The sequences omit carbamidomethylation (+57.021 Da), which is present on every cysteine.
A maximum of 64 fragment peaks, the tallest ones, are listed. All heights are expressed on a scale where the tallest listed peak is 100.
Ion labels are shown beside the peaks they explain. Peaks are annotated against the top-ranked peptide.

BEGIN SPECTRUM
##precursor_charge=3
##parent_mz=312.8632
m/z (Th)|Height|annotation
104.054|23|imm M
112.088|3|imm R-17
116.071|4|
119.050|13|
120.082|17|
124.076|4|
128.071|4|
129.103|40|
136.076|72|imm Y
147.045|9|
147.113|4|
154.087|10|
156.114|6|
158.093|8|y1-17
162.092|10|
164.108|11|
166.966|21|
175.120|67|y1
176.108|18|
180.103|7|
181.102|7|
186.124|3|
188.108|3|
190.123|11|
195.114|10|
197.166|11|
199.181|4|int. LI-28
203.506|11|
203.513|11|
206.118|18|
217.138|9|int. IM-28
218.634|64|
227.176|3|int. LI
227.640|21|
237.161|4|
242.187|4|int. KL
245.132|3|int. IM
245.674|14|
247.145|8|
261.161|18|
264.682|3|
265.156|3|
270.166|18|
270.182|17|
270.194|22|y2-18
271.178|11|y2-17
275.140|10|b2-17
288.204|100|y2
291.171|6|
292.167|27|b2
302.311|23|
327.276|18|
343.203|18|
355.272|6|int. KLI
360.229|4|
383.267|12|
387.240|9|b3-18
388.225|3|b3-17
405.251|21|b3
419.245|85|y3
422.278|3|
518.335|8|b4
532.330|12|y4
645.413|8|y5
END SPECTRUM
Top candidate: YKLIMLR (confidence 99%)
PTMs: none | Elemental formula: C44H77N11O9S | Precursor error: +5.5 ppm | Cleavages seen: 5 of 6 | Stretches of unproven order: Y1-K2

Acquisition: The sample under study is from Bos taurus. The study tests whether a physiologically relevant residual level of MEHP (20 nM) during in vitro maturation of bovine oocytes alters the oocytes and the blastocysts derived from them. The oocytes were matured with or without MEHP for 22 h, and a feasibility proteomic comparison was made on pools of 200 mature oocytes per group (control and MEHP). Sample conditions: material: in vitro matured oocytes (pool of 200). For digestion, trypsin was used. The mass spectrometer was Q Exactive.